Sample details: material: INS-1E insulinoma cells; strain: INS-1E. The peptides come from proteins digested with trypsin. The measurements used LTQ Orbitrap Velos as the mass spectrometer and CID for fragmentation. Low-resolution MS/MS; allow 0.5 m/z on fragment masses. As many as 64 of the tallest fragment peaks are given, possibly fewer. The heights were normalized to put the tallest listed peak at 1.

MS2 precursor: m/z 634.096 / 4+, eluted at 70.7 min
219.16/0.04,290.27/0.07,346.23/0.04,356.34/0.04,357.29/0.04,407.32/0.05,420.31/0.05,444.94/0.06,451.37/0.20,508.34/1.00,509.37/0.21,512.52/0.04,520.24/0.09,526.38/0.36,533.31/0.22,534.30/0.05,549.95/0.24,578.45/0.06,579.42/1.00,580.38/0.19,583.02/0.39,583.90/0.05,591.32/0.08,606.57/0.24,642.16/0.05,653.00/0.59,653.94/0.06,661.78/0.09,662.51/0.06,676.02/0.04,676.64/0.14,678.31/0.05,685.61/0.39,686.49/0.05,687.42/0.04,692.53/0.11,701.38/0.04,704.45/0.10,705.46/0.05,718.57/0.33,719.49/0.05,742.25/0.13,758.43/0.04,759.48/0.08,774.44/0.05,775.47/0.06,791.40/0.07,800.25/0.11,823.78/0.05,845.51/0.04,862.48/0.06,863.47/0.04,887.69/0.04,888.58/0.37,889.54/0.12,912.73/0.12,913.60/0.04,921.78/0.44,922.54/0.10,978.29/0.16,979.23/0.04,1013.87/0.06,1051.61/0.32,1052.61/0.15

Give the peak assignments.
290.27 = y3²⁺; 420.31 = b1; 451.37 = y1; 508.34 = y2; 509.37 = y2 iso1; 526.38 = b6²⁺; 533.31 = b2; 534.30 = b2 iso1; 549.95 = y7²⁺; 579.42 = y3; 580.38 = y3 iso1; 583.02 = b7²⁺; 606.57 = y8²⁺; 642.16 = y9²⁺; 653.00 = b9-H2O²⁺; 661.78 = b9²⁺; 676.64 = y10-H2O²⁺; 685.61 = y10²⁺; 692.53 = y4; 718.57 = b10²⁺; 742.25 = y11²⁺; 759.48 = b4; 800.25 = b11²⁺; 912.73 = b13-H2O²⁺; 921.78 = b13²⁺; 978.29 = b14²⁺; 1051.61 = b6; 1052.61 = b6 iso1

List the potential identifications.
[+304.2054]-DLPEEYLSAIYNEIAGK[+304.2054] (99%)